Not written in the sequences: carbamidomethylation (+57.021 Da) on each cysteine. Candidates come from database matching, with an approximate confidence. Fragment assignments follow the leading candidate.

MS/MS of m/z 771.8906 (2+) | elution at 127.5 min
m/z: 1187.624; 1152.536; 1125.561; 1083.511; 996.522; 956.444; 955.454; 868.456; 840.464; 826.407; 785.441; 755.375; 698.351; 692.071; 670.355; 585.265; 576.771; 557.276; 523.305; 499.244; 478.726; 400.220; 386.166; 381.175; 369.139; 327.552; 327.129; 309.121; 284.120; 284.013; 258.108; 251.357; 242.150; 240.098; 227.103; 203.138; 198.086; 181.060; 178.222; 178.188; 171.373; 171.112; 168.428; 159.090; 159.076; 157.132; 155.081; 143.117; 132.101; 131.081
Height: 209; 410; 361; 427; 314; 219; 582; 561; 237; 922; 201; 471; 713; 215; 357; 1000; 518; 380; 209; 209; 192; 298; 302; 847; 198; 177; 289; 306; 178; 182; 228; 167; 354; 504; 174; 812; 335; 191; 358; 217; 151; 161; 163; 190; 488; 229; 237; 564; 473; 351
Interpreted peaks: y1 (132.101) | a2 (143.117) | b2 (171.112) | y2 (203.138) | PGPE internal (381.175) | QEQ internal (386.166) | y4-H2O (400.220) | PGPEGF internal (585.265) | b8 (755.375) | a9 (840.464) | b9 (868.456) | b10 (996.522) | b11 (1125.561)
ID: GLPGPEGFLQEQSAI
Confidence: 0.99
Modified residues: none
Chemical formula: C69H107N17O23
Theoretical neutral mass: 1541.7726 Da
Error: -3.8 ppm
Intensity explained: 36%
Source protein: Transmembrane protein 98 (TMEM98, Q9Y2Y6)
Residues: 212-226
Neutral mass: 1541.767 Da

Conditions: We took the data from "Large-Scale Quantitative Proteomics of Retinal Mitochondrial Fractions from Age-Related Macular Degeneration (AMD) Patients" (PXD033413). Taxonomy: Homo sapiens. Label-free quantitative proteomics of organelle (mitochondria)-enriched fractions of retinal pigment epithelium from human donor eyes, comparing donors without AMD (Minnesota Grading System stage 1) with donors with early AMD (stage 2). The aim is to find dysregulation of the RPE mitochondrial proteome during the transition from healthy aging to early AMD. Sample details: material: retinal pigment epithelium, organelle-enriched fraction; clinical group: early AMD (Minnesota Grading System stage 2). Protease used: trypsin. Acquisition instrument: Orbitrap Fusion Lumos.